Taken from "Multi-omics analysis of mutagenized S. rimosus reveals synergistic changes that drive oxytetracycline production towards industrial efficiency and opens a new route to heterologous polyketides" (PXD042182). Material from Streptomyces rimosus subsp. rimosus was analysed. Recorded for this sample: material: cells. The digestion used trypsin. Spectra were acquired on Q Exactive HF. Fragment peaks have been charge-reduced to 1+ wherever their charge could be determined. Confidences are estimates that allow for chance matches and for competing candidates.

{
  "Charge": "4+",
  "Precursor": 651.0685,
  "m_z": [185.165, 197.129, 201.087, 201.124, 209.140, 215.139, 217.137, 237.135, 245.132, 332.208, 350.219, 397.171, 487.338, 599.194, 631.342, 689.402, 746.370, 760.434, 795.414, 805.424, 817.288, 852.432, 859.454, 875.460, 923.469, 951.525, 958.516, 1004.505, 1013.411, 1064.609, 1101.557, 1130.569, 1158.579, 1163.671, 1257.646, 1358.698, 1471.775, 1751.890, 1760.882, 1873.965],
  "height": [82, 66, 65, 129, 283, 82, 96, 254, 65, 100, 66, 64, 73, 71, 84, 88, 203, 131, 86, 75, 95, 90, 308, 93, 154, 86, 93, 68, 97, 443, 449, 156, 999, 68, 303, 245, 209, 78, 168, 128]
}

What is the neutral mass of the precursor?
First m/z − 1.00728, then × 4: 2600.245 Da.

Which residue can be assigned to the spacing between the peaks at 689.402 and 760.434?
That is a gap of 71.032, so it matches alanine (A) (residue mass 71.037).

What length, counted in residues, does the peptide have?
Its length is 25 residues.

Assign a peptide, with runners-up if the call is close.
1) EAADDDAEITVLTVGPEDASDALRK [99%]

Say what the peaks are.
197.129: int. IT-H2O; 201.087: b2; 201.124: int. TV; 215.139: int. IT; 487.338: y4; 599.194: b6-H2O; 689.402: y6; 760.434: y7; 817.288: b8; 875.460: y8; 1004.505: y9; 1013.411: b10-H2O; 1101.557: y10; 1158.579: y11; 1257.646: y12; 1358.698: y13; 1471.775: y14

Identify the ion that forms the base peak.
At m/z 1158.579 the ion is y11, which denotes the last 11 residues (GPEDASDALRK), charge 1+.